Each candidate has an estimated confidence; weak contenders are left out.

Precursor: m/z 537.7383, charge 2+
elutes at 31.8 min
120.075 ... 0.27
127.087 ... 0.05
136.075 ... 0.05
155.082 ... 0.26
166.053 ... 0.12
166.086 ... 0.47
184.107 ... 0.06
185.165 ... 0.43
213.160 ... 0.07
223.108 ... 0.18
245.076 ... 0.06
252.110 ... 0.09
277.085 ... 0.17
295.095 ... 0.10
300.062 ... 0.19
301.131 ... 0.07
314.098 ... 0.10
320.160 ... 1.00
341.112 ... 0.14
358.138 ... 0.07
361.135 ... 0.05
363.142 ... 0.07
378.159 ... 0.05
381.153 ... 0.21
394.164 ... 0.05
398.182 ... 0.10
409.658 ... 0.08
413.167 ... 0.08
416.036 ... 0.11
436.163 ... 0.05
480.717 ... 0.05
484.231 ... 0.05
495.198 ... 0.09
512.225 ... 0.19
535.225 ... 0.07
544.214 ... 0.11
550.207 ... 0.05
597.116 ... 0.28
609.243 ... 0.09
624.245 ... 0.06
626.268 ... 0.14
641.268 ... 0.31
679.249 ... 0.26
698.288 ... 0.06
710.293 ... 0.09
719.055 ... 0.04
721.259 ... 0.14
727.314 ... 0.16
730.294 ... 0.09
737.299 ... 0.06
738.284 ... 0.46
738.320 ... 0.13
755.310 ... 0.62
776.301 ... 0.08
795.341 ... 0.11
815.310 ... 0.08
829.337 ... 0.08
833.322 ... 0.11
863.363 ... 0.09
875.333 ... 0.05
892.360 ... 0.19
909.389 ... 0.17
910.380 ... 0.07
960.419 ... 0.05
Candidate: NPYHNEPGF
Est. probability: 0.99
Formula: C49H63N13O15 | Monoisotopic mass: 1073.4567 Da | Error: +5.0 ppm | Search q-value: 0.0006 | From protein: Ubiquitin-conjugating enzyme E2 Z (UBE2Z, Q9H832) | Taxon: Homo sapiens | Observed mass: 1073.462 Da | Residues whose order the peaks leave open: Y3-H4
Interpreted peaks:
| m/z | ion |
|---|---|
| 127.087 | internal-PG-CO |
| 136.075 | imm. Y |
| 155.082 | internal-PG |
| 166.086 | y_1 |
| 184.107 | a_2 |
| 223.108 | y_2 |
| 252.110 | internal-HN |
| 301.131 | internal-YH |
| 320.160 | y_3 |
| 358.138 | b_3-NH3 |
| 363.142 | internal-HNE-H2O |
| 378.159 | b_6^2 |
| 381.153 | internal-HNE |
| 398.182 | internal-PYH |
| 480.717 | y_8^2 |
| 484.231 | a_4 |
| 495.198 | b_4-NH3 |
| 512.225 | b_4 |
| 544.214 | internal-YHNE |
| 609.243 | b_5-NH3 |
| 626.268 | b_5 |
| 641.268 | internal-PYHNE |
| 727.314 | a_6 |
| 737.299 | b_6-H2O |
| 738.284 | b_6-NH3 |
| 738.320 | internal-PYHNEP |
| 755.310 | b_6 |
| 863.363 | y_7 |
| 892.360 | b_8-NH3 |
| 909.389 | b_8 |
| 960.419 | y_8 |

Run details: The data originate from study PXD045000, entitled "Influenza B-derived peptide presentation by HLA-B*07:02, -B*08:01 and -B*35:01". In terms of species, the sample is from Homo sapiens. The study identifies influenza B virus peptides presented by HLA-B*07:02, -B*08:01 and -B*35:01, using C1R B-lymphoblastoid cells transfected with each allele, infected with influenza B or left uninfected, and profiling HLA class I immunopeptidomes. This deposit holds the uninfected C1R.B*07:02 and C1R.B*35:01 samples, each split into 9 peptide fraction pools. Conditions of this sample: strain: C1R.B*35:01; material: B-lymphoblastoid cells; genotype: transfected with HLA-B*35:01; treatment: uninfected; extract: HLA class I peptides immunopurified with W6/32 antibody; fraction: pool 3. Enzyme field: none; sample not digested. Acquired on Q Exactive.